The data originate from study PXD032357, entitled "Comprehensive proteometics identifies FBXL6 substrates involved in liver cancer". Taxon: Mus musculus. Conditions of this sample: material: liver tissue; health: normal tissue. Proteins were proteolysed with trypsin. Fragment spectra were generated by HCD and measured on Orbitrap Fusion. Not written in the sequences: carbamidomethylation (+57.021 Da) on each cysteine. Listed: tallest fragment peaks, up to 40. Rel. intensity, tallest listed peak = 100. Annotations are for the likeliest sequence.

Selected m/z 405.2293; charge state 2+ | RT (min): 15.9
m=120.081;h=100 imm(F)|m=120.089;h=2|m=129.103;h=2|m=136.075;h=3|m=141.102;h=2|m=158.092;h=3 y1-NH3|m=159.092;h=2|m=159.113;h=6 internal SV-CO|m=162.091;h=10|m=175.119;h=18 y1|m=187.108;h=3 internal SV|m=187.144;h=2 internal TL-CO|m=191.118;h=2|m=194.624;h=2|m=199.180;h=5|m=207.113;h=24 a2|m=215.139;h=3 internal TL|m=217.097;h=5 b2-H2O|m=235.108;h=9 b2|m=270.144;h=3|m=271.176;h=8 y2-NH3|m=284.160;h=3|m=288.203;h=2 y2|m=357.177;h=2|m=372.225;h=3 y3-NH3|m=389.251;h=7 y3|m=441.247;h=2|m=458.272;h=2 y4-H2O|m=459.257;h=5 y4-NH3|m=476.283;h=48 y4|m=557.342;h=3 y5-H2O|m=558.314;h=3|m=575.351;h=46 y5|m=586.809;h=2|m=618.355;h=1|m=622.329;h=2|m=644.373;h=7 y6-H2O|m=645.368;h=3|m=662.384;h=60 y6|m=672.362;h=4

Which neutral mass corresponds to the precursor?
808.444 Da; that is (m/z − 1.00728) times 2.

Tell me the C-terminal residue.
R (arginine).

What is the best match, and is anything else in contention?
FSVSTLR
P(correct): 0.99

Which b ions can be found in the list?
b2.

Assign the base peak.
The peak at m/z 120.081 is assigned to imm(F), which represents the immonium ion of phenylalanine.

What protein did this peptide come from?
Cytochrome P450 2D11 (Cyp2d11, P24457), residues 137 to 143 (shared; other genes: 4).

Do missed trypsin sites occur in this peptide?
The peptide contains none.